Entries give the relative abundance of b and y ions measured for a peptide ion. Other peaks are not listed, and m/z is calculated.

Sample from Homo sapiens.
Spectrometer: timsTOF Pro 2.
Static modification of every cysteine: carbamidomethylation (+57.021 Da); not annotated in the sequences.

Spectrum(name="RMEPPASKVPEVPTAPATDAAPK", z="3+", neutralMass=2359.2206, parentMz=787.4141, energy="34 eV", data=[(244.166, 7, "y2"), (417.191, 23, "b3"), (498.768, 100, "b9^2"), (520.275, 29, "y11^2"), (569.809, 7, "y12^2"), (602.314, 20, "y6"), (611.816, 37, "b11^2"), (661.350, 85, "b12^2"), (682.334, 49, "b6"), (682.856, 48, "y14^2"), (709.877, 39, "b13^2"), (769.366, 16, "b7"), (770.404, 18, "y8"), (795.919, 30, "b15^2"), (897.461, 26, "b8"), (988.001, 39, "b19^2"), (996.530, 23, "b9"), (1023.520, 7, "b20^2"), (1039.542, 15, "y11"), (1059.038, 43, "b21^2"), (1267.653, 36, "y13"), (1321.693, 15, "b12"), (1364.706, 8, "y14")])

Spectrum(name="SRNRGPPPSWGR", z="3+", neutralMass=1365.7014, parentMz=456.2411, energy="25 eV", data=[(257.646, 21, "b4^2"), (286.157, 8, "b5^2"), (334.683, 43, "b6^2"), (350.182, 10, "y6^2"), (358.183, 9, "b3"), (383.209, 57, "b7^2"), (418.220, 27, "y3"), (427.219, 50, "y8^2"), (431.736, 8, "b8^2"), (475.252, 34, "b9^2"), (505.252, 19, "y4"), (505.270, 38, "y9^2"), (562.291, 19, "y10^2"), (568.291, 30, "b10^2"), (596.802, 33, "b11^2"), (602.305, 100, "y5"), (699.357, 55, "y6"), (796.410, 8, "y7"), (853.432, 8, "y8")])

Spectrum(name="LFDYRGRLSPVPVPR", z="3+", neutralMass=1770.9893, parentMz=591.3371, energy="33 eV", data=[(376.187, 100, "b3"), (468.293, 79, "y4"), (554.799, 56, "b9^2"), (567.361, 23, "y5"), (652.859, 16, "b11^2"), (664.414, 43, "y6"), (750.920, 36, "b13^2"), (751.446, 74, "y7"), (864.530, 72, "y8")])

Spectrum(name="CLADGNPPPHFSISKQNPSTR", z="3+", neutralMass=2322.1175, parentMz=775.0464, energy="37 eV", data=[(460.186, 77, "b4"), (460.251, 34, "y4"), (517.208, 57, "b5"), (631.250, 14, "b6"), (798.418, 33, "y14^2"), (830.448, 16, "y7"), (846.944, 37, "y15^2"), (903.966, 37, "y16^2"), (932.477, 100, "y17^2"), (1025.509, 33, "y19^2"), (1117.596, 20, "y10"), (1498.776, 16, "y13"), (1595.829, 39, "y14")])

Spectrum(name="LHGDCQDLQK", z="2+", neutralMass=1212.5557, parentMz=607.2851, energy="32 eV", data=[(251.150, 58, "b2"), (275.171, 12, "y2"), (308.172, 40, "b3"), (388.255, 51, "y3"), (423.199, 46, "b4"), (503.282, 47, "y4"), (583.229, 43, "b5"), (631.341, 30, "y5"), (711.288, 31, "b6"), (791.372, 59, "y6"), (826.315, 100, "b7"), (906.399, 58, "y7"), (939.399, 40, "b8"), (963.420, 79, "y8"), (1067.458, 26, "b9"), (1100.479, 30, "y9")])

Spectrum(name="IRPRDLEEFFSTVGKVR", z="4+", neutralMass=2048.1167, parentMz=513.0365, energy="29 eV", data=[(274.187, 10, "y2"), (376.232, 24, "b6^2"), (440.754, 64, "b7^2"), (459.304, 100, "y4"), (505.275, 26, "b8^2"), (558.372, 78, "y5"), (578.809, 70, "b9^2"), (652.343, 20, "b10^2"), (659.420, 60, "y6"), (695.859, 50, "b11^2"), (746.452, 17, "y7"), (795.917, 55, "b13^2"), (893.520, 18, "y8")])

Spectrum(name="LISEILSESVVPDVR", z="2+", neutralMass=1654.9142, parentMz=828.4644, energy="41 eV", data=[(227.175, 28, "b2"), (274.187, 53, "y2"), (314.207, 41, "b3"), (389.214, 24, "y3"), (443.250, 37, "b4"), (486.267, 100, "y4"), (556.334, 42, "b5"), (585.336, 42, "y5"), (669.418, 7, "b6"), (684.404, 16, "y6"), (756.450, 14, "b7"), (771.436, 28, "y7"), (885.493, 18, "b8"), (900.479, 45, "y8"), (987.511, 74, "y9"), (1071.593, 36, "b10"), (1100.595, 30, "y10"), (1213.679, 22, "y11"), (1342.721, 7, "y12"), (1429.753, 6, "y13")])

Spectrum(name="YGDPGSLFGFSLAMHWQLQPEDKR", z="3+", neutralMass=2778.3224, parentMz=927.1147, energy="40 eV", data=[(303.214, 25, "y2"), (322.672, 76, "y5^2"), (336.119, 41, "b3"), (443.243, 90, "y7^2"), (577.225, 24, "b6"), (600.312, 76, "y9^2"), (644.336, 47, "y5"), (690.309, 100, "b7"), (772.395, 45, "y6"), (837.378, 82, "b8"), (943.473, 55, "y15^2"), (971.983, 76, "y16^2"), (1013.537, 29, "y8"), (1041.468, 69, "b10"), (1045.517, 71, "y17^2"), (1068.504, 43, "b19^2"), (1102.059, 47, "y18^2"), (1174.086, 45, "y20^2"), (1199.617, 49, "y9"), (1222.613, 63, "y21^2")])